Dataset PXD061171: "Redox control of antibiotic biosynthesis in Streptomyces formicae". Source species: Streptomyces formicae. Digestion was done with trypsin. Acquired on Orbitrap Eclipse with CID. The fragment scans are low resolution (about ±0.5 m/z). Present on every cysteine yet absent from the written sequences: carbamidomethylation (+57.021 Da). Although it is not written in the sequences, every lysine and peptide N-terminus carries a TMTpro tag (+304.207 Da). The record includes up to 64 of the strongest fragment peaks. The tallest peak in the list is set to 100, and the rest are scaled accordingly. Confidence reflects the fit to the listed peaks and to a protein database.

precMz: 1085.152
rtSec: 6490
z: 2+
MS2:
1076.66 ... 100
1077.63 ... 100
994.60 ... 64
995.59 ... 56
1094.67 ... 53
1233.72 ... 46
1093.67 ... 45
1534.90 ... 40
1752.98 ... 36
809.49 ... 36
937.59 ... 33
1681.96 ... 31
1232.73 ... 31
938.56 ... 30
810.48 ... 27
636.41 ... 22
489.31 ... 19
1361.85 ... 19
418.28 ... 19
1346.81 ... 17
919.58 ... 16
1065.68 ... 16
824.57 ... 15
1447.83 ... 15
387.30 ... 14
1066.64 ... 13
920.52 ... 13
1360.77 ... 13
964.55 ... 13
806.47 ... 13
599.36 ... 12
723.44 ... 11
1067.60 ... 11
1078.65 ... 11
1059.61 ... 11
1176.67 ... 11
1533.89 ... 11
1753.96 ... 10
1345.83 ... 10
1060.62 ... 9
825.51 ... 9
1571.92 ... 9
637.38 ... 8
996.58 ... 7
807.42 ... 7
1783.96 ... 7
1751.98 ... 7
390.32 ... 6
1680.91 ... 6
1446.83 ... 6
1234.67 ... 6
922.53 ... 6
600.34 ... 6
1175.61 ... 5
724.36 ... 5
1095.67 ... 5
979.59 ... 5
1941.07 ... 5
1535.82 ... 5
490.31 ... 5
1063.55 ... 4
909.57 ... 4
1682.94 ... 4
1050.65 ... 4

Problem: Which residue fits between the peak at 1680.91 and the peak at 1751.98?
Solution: The match is alanine (A): gap 71.07, residue mass 71.04.

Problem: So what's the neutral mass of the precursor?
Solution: The m/z less the proton mass (1.00728), all multiplied by 2, is 2168.289 Da.

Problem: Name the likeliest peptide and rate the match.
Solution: LAFSTLGVPGLPLPDVLR
Confidence: 99%

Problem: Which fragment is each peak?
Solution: {"y3": 387.30, "a1": 390.32, "b1": 418.28, "b2": 489.31, "y5": 599.36, "y5 isotope": 600.34, "b3": 636.41, "b3 isotope": 637.38, "b4": 723.44, "b4 isotope": 724.36, "b5-H2O": 806.47, "y7": 809.49, "b5": 824.57, "b5 isotope": 825.51, "a6": 909.57, "b6-H2O": 919.58, "y8": 922.53, "b6": 937.59, "y9": 979.59, "b7": 994.60, "y10-NH3": 1059.61, "a8": 1065.68, "y10": 1076.66, "b8": 1093.67, "y11": 1175.61, "y12": 1232.73, "y13": 1345.83, "b11": 1360.77, "y14": 1446.83, "y15": 1533.89, "y16": 1680.91, "y17": 1751.98}

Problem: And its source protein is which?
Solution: Xylose isomerase-like TIM barrel domain-containing protein (KY5_2900, A0A291Q8N4), residues 3 to 20.

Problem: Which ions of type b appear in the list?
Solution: b1, b2, b3, b4, b5, b6, b7, b8 and b11.

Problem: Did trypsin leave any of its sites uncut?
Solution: None present.